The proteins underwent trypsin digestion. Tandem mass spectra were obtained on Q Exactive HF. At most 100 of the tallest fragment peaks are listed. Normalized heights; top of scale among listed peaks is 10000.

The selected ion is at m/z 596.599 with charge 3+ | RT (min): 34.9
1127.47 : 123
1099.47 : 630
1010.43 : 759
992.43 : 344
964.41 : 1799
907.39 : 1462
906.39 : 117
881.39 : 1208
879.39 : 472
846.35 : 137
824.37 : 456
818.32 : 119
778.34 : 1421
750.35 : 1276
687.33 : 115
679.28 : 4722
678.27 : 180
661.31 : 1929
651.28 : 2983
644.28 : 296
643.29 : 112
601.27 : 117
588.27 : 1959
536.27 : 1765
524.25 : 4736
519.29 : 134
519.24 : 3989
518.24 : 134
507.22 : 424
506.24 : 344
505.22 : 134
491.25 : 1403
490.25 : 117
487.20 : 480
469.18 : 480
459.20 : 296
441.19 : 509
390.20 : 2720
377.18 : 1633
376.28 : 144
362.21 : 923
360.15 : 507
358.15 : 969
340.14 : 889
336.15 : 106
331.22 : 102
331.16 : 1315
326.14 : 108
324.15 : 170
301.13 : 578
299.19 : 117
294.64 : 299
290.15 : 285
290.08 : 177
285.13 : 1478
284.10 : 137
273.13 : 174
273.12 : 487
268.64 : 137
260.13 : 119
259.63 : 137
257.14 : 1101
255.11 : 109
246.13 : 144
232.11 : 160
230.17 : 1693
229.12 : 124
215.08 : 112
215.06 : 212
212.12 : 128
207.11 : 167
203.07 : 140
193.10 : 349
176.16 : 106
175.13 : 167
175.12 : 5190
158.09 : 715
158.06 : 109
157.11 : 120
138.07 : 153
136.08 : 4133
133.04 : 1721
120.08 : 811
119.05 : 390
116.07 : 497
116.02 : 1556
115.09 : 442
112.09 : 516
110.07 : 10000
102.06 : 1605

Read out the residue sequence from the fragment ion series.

Precursor at m/z 596.599 and 3+, hence neutral mass 1786.775 Da.

y-ion ladder, read starting at the C-terminus, from H2O plus a proton (19.018):
y1 175.12: +156.10 = R
y2 290.15: +115.03 = D
y3 377.18: +87.03 = S
y4 524.25: +147.07 = F
y5 661.31: +137.06 = H
y6 824.37: +163.06 = Y
y7 881.39: +57.02 = G
y8 1010.43: +129.04 = E
MH+ - last y ion: 777.35 = a gap (residues unknown)

b ladder (N-terminus first), start = proton (1.007):
b1 390.20: +389.19 = C(+57.02) with the terminal +229.16
b2 519.24: +129.04 = E
b3 679.28: +160.04 = C(+57.02)
b4 778.34: +99.06 = V
b5 907.39: +129.05 = E
b6 964.41: +57.02 = G
b7 1127.47: +163.06 = Y

The sequence assigned to this spectrum is [TMT6plex]-C[Carbamidomethyl]EC[Carbamidomethyl]VEGYHFSDR, and its computed mass is 1786.761 Da.

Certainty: high
Peak identities:
102.06  imm(E)
110.07  imm(H)
112.09  imm(R-17)
120.08  imm(F)
133.04  imm(C(cam))
136.08  imm(Y)
157.11  y1-18
158.09  y1-17
175.12  y1
203.07  internal-SD
229.12  internal-VE
230.17  tag ion
257.14  internal-HF-28
273.12  y2-17
273.13  internal-YH-28
285.13  internal-HF
290.08  internal-EC[Carbamidomethyl]
290.15  y2
301.13  internal-YH
331.16  y5(2+)
358.15  internal-GYH
360.15  y3-17
362.21  a1
377.18  y3
390.20  b1
487.20  internal-EGYH
491.25  a2
505.22  internal-GYHF
506.24  y4-18
507.22  y4-17
519.24  b2
524.25  y4
643.29  y5-18
644.28  y5-17
651.28  a3
661.31  y5
679.28  b3
750.35  a4
778.34  b4
824.37  y6
879.39  a5
881.39  y7
907.39  b5
964.41  b6
992.43  y8-18
1010.43  y8
1099.47  a7
1127.47  b7